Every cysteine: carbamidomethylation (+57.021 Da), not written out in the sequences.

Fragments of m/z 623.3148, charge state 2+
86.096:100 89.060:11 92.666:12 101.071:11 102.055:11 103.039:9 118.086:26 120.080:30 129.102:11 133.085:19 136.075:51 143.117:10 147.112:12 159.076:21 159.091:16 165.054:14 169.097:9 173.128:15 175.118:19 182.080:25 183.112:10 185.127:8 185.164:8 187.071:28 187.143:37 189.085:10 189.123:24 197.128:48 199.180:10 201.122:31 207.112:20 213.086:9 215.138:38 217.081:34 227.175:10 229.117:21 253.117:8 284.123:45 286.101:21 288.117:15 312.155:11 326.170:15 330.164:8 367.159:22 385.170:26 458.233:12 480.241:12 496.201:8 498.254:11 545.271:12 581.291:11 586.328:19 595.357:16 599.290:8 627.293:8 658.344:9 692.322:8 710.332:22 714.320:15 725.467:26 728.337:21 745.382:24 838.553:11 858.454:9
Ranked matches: {"LTEPADTITDAV": "fairly high"}
Chemical formula: C53H88N12O22
Calculated monoisotopic mass: 1244.6136 Da
Explained intensity: 38%
Order taken from the database: L1-T2, E3-D6, I8-D10
Ions assigned:
86.096 100 L/I immonium
89.060 11 n/a
92.666 12 n/a
101.071 11 n/a
102.055 11 E immonium
103.039 9 n/a
118.086 26 y(1)
120.080 30 n/a
129.102 11 n/a
133.085 19 n/a
136.075 51 n/a
143.117 10 n/a
147.112 12 n/a
159.076 21 n/a
159.091 16 n/a
165.054 14 n/a
169.097 9 n/a
173.128 15 n/a
175.118 19 n/a
182.080 25 n/a
183.112 10 n/a
185.127 8 n/a
185.164 8 n/a
187.071 28 n/a
187.143 37 a(2)
189.085 10 n/a
189.123 24 y(2)
197.128 48 b(2)-H2O
199.180 10 n/a
201.122 31 n/a
207.112 20 n/a
213.086 9 n/a
215.138 38 b(2)
217.081 34 n/a
227.175 10 n/a
229.117 21 n/a
253.117 8 n/a
284.123 45 int(PAD)
286.101 21 n/a
288.117 15 int(ADT)
312.155 11 int(DTI-H2O)
326.170 15 b(3)-H2O
330.164 8 int(DTI)
367.159 22 n/a
385.170 26 int(PADT)
458.233 12 n/a
480.241 12 n/a
496.201 8 n/a
498.254 11 int(PADTI)
545.271 12 n/a
581.291 11 n/a
586.328 19 n/a
595.357 16 n/a
599.290 8 n/a
627.293 8 b(6)
658.344 9 n/a
692.322 8 n/a
710.332 22 b(7)-H2O
714.320 15 n/a
725.467 26 n/a
728.337 21 b(7)
745.382 24 n/a
838.553 11 n/a
858.454 9 n/a

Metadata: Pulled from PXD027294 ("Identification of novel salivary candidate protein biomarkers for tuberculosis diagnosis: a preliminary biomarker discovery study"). The sample was prepared from Homo sapiens. Sample conditions: material: saliva. Digestion enzyme: trypsin. The fragmentation method was HCD, and the measurements were made on Q Exactive.